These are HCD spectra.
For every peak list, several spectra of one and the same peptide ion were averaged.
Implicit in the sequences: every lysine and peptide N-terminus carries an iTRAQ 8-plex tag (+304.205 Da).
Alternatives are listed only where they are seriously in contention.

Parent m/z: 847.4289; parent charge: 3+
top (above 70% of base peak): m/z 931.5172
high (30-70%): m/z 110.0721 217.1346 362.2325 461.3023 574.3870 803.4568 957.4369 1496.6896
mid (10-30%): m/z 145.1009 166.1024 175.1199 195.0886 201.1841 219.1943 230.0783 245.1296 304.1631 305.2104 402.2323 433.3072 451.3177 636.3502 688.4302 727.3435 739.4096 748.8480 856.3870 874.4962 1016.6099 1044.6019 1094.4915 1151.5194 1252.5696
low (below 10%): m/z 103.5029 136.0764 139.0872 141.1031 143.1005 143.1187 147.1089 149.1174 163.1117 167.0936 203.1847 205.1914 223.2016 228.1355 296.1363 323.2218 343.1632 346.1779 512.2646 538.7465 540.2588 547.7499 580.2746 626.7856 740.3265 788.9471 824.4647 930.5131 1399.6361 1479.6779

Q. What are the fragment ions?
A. imm(H) 110.0721 | internal GH-CO 167.0936 | y1 175.1199 | internal GH 195.0886 | internal PF-CO 217.1346 | internal IN 228.1355 | internal ND 230.0783 | internal PF 245.1296 | internal TGH 296.1363 | y2 304.1631 | whole tag 305.2104 | internal IND 343.1632 | internal PFT 346.1779 | b1 362.2325 | a2 433.3072 | b2 461.3023 | y8-H2O++ 538.7465 | internal PFTGH 540.2588 | y8++ 547.7499 | b3 574.3870 | y4 580.2746 | y10++ 626.7856 | b4 688.4302 | y5 727.3435 | y12-NH3++ 740.3265 | y12++ 748.8480 | b5 803.4568 | y6 856.3870 | b6 874.4962 | b7 931.5172 | y7 957.4369 | a8 1016.6099 | b8 1044.6019 | y8 1094.4915 | y9 1151.5194 | y10 1252.5696 | y11 1399.6361 | y12-NH3 1479.6779 | y12 1496.6896

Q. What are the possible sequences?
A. GVINDAGIPFTGHTEFFEER, probability 99%

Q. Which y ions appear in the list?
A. y1, y2, y4, y5, y6, y7, y8, y9, y10, y11 and y12.